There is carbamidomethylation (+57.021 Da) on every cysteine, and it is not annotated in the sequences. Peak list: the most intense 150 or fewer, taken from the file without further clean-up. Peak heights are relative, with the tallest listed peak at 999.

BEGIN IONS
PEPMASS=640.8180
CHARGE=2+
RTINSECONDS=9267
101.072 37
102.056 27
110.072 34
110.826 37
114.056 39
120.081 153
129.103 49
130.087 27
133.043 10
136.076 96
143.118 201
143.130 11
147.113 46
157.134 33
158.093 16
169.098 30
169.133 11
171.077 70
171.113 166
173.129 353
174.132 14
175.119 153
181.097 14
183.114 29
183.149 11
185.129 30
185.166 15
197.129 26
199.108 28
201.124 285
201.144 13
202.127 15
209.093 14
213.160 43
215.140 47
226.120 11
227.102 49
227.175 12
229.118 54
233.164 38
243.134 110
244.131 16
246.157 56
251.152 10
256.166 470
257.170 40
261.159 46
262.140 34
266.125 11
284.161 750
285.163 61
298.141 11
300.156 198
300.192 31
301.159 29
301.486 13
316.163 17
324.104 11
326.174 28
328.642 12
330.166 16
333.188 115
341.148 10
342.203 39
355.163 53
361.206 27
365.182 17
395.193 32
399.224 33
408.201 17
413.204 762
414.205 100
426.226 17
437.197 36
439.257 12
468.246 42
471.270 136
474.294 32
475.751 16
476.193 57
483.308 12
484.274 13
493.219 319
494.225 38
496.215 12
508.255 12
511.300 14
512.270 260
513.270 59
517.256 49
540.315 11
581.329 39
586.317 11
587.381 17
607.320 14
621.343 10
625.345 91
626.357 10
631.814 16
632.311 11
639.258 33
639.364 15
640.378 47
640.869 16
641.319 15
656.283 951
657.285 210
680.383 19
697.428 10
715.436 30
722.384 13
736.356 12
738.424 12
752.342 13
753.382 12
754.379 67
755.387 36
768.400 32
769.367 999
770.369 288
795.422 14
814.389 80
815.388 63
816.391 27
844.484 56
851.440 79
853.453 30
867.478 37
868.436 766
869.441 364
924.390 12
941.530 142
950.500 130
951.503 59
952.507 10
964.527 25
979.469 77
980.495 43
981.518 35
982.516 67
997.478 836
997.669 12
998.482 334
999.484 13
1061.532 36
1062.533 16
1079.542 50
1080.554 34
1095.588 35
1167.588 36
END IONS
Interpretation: (+42.01)-AGLEVLYCSAR (confidence 0.99)
Precursor mass error: -1.3 ppm; Explained intensity: 74%; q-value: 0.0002; Protein: Proteasome inhibitor PI31 subunit (PSMF1, Q5ZJL3); Location: 2-12; Residues whose order the peaks leave open: none
Peaks accounted for: 769.367: y6 | 656.283: y5 | 997.478: y8 | 868.436: y7 | 413.204: b4 | 284.161: b3 | 256.166: a3 | 869.441: y7 isotope | 998.482: y8 isotope | 493.219: y4 | 770.369: y6 isotope | 201.124: int(EV-CO) | 512.270: b5 | 657.285: y5 isotope | 143.118: int(GL-CO) | 300.156: int(GLE) | 171.113: int(GL) | 175.119: y1 | 333.188: y3 | 243.134: int(LE) | 414.205: b4 isotope | 136.076: imm. Y | 979.469: y8-H2O | 171.077: b2 | 285.163: b3 isotope | 513.270: b5 isotope | 476.193: y4-NH3 | 246.157: y2 | 229.118: int(EV) | 215.140: int(LE-CO) | 213.160: int(VL) | 257.170: a3 isotope | 342.203: int(LEV) | 114.056: b1 | 494.225: y4 isotope | 1167.588: y10 | 399.224: int(GLEV) | 395.193: b4-H2O | 301.159: int(GLE) isotope | 102.056: imm. E | 316.163: y3-NH3 | 631.814: parent-H2O++ | 158.093: y1-NH3 | 202.127: int(EV-CO) isotope | 185.166: int(VL-CO) | 999.484: y8 2nd isotope | 752.342: y6-NH3 | 484.274: a5 | 328.642: y5++ | 632.311: parent-H2O++ isotope | 324.104: int(YC) | 133.043: imm. C(cam)
Probably mixed in: FLLHQETLPEQLLVDK, charge 3, m/z 641.69; its peaks: 147.113: y1 | 261.159: b2 | 262.140: y2 | 361.206: y3 | 474.294: y4 | 511.300: b4 | 587.381: y5 | 639.364: b5 | 715.436: y6 | 768.400: b6 | 844.484: y7 | 941.530: y8

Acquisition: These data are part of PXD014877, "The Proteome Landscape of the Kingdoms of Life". Sample conditions: organism: Gallus gallus; fraction: high-pH fraction 7. For digestion, trypsin was used. MS instrument: Q Exactive | fragmentation: HCD.